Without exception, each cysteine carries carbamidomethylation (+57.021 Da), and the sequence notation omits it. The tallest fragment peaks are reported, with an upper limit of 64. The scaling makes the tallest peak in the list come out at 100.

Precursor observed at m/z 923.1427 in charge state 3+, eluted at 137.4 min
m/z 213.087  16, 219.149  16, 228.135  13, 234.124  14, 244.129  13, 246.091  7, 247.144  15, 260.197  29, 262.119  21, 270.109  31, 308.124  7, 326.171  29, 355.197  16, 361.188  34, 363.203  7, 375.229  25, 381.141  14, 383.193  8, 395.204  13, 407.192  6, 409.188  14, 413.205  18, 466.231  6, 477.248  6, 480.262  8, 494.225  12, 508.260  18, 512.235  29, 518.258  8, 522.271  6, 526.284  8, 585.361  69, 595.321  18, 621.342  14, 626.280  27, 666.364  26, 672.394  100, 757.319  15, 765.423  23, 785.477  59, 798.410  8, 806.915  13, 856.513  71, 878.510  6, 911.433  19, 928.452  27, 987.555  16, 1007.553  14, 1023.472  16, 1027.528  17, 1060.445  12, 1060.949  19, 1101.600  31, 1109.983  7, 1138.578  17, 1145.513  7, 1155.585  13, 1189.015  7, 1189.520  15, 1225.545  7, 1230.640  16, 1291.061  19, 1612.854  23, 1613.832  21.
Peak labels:
213.087,PD internal
219.149,a2
228.135,VQ internal
234.124,FN-CO internal
246.091,NM internal
247.144,b2
260.197,y2
262.119,FN internal
270.109,PDG internal
308.124,SGY internal
326.171,PID internal
361.188,b3
383.193,PDGL internal
407.192,SGYV internal
409.188,FNF internal
413.205,SPID internal
480.262,a4
508.260,b4
512.235,PDGLE internal
522.271,FNFL internal
585.361,y5
621.342,b5
626.280,PDGLEN internal
672.394,y6
785.477,y7
798.410,y15-NH3²⁺
806.915,y15²⁺
856.513,y8
911.433,b8-NH3
928.452,b8
987.555,y9
1027.528,b9
1101.600,y10
1155.585,b10
1230.640,y11
Potential peptides:
* VFNFLSGYVQPDGLENMAISPIDLK (very high)
Modified residues: none | Molecular formula: C127H195N29O38S | Explained intensity: 68% | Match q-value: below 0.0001 | Observed mass: 2766.406 Da | Residues whose order the peaks leave open: V1-F2, S6-Y8, P11-L14, P21-D23, L24-K25
Probable second peptide in the scan: GLDYHLVDLTEDDAAMELVASLGYR, 3+, precursor 922.79. Ions: y3 395.204, y5 595.321, y7 765.423, y8 878.510, y9 1007.553

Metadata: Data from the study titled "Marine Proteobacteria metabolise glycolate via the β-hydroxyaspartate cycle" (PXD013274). The origin of the sample is Paracoccus denitrificans PD1222. The sample: strain: PD1222; material: cells; time: mid-exponential phase; extract: SDS lysate, tryptic peptides (SP3). The protease used was trypsin. MS used: Q Exactive.